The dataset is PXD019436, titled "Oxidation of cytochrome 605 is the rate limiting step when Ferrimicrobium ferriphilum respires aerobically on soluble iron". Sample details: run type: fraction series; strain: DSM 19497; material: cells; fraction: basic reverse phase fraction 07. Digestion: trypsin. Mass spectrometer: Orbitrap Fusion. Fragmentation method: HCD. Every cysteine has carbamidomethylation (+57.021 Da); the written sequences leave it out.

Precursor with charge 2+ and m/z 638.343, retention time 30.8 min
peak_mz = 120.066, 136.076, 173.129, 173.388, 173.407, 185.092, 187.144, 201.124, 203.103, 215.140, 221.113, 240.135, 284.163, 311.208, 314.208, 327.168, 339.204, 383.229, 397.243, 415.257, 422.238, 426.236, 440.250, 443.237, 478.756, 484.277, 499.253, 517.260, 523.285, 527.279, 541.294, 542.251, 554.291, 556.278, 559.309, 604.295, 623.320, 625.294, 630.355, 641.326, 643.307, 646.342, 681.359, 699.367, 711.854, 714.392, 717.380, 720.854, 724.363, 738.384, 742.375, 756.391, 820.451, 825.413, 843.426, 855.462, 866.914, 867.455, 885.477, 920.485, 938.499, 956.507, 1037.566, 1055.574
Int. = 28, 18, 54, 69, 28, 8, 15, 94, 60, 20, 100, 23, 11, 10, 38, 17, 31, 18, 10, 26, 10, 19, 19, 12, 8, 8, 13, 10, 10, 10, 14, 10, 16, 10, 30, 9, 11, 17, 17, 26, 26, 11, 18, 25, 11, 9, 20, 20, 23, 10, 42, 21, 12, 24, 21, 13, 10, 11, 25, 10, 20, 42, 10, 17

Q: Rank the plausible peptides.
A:
#1 SLITSGASPAAVTT 99%

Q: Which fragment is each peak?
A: 120.066 = y1; 221.113 = y2; 646.342 = y7; 201.124 = b2; 314.208 = b3; 415.257 = b4; 559.309 = b6; 717.380 = b8; 885.477 = b10; 956.507 = b11; 1055.574 = b12; 203.103 = y2-18; 756.391 = y9-18; 843.426 = y10-18; 397.243 = b4-18; 484.277 = b5-18; 541.294 = b6-18; 699.367 = b8-18; 867.455 = b10-18; 938.499 = b11-18; 1037.566 = b12-18; 173.129 = a2; 185.092 = int(SP); 187.144 = int(IT-28); 215.140 = int(IT); 240.135 = int(PAA); 327.168 = int(ASPA); 339.204 = int(PAAV); 440.250 = int(PAAVT)

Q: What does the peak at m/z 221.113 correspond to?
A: m/z 221.113 is y2: the last 2 residues (TT), charge 1+.

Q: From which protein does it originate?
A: Putative ABC transporter-binding protein (FEAC_27220, A0A0D8FQH5), residues 255 to 268.

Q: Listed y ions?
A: y1, y2 and y7.